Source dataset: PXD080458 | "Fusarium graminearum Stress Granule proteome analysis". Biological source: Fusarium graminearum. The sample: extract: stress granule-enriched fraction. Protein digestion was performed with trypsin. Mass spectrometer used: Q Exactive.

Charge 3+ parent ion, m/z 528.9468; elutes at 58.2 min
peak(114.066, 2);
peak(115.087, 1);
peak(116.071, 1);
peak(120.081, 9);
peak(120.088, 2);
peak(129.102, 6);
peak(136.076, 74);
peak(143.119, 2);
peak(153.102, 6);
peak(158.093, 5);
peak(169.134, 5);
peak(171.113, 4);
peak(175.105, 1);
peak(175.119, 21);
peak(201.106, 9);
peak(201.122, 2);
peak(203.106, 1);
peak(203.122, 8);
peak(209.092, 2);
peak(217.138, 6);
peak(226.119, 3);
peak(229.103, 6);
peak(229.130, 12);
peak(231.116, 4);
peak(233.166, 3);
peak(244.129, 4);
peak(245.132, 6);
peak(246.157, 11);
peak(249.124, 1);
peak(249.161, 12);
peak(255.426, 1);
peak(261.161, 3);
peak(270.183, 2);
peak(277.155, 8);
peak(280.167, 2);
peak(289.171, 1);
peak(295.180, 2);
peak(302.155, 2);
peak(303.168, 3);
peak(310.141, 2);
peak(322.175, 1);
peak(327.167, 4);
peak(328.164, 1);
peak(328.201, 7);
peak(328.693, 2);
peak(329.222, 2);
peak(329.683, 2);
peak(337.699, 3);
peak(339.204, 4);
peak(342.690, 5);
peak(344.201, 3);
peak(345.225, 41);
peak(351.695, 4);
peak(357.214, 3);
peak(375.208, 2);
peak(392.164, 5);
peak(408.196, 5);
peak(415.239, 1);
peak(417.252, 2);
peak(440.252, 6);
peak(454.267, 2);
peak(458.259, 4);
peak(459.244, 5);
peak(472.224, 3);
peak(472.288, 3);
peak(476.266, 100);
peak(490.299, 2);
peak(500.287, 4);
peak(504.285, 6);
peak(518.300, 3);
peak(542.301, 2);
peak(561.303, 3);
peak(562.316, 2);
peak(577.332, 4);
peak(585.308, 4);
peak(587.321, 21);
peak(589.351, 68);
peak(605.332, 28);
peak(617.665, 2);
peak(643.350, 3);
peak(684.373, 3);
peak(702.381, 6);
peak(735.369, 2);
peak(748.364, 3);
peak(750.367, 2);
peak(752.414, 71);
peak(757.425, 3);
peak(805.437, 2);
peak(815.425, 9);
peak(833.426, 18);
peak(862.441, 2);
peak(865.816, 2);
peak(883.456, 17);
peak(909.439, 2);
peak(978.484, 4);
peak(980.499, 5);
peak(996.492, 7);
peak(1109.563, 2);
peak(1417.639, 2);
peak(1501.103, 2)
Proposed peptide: DKLFTPMYLMVAR
Certainty: 99%
Theoretical neutral mass: 1583.8204 Da; Precursor error: -1.1 ppm; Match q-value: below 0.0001; From protein: Sterol 24-C-methyltransferase ERG6A (FG02783.1, I1RGC4); Location: 365-377; Protein's organism: Gibberella zeae
Fragment ions: imm F at 120.08; imm Y at 136.08; internal-VA-CO at 143.12; y1-NH3 at 158.09; internal-VA at 171.11; y1 at 175.12; internal-PM-CO at 201.11; internal-MV-CO at 203.12; internal-LM-CO at 217.14; b2-H2O at 226.12; internal-PM at 229.10; y2-NH3 at 229.13; internal-MV at 231.12; internal-LF-CO at 233.17; b2 at 244.13; internal-LM at 245.13; y2 at 246.16; internal-FT at 249.12; internal-YL-CO at 249.16; internal-LF at 261.16; internal-YL at 277.16; y5++ at 295.18; internal-MVA at 302.16; b5++ at 303.17; y3-NH3 at 328.20; a3 at 329.22; b3-H2O at 339.20; b6-H2O++ at 342.69; internal-LMV at 344.20; y3 at 345.23; b6++ at 351.70; b3 at 357.21; internal-PMY at 392.16; internal-MYL at 408.20; internal-LMVA at 415.24; y4-H2O at 458.26; y4-NH3 at 459.24; y4 at 476.27; b4 at 504.29; a5 at 577.33; b5-H2O at 587.32; y5 at 589.35; b5 at 605.33; b6-H2O at 684.37; b6 at 702.38; y6 at 752.41; b7 at 833.43; y7 at 883.46; b8-H2O at 978.48; y8 at 980.50; b8 at 996.49; b9 at 1109.56